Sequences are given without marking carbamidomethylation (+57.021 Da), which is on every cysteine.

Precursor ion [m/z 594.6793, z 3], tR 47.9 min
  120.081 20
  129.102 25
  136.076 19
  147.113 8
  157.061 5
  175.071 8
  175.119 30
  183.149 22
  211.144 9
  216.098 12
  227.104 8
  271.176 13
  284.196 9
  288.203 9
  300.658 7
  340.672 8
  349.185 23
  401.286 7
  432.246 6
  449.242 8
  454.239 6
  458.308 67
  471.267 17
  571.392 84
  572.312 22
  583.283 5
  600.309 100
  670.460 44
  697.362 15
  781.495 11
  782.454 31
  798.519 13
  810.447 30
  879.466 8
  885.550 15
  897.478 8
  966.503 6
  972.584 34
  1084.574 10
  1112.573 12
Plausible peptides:
1) SRLNEPISSQVLGLLR, firm, 99%
Elemental formula: C77H136N24O24; Monoisotopic mass: 1781.0159 Da; Share of listed intensity explained: 90%
Matched peaks: 157.061: internal SS-H2O; 175.071: internal SS; 175.119: y1+; 183.149: internal PI-CO; 211.144: internal PI; 216.098: internal SQ; 227.104: internal EP; 271.176: y2-NH3+; 284.196: internal LGL; 288.203: y2+; 300.658: b5++; 340.672: b6-NH3++; 349.185: b6++; 401.286: y3+; 449.242: b8++; 454.239: b4-NH3+; 458.308: y4+; 471.267: b4+; 571.392: y5+; 572.312: a5+; 583.283: b5-NH3+; 600.309: b5+; 670.460: y6+; 697.362: b6+; 781.495: y7-NH3+; 782.454: a7+; 798.519: y7+; 810.447: b7+; 879.466: b8-H2O+; 885.550: y8+; 897.478: b8+; 966.503: b9-H2O+; 972.584: y9+; 1084.574: a10+; 1112.573: b10+

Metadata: Recorded for this sample: run type: standard. Ions fragmented via HCD. Source: synthetic peptides.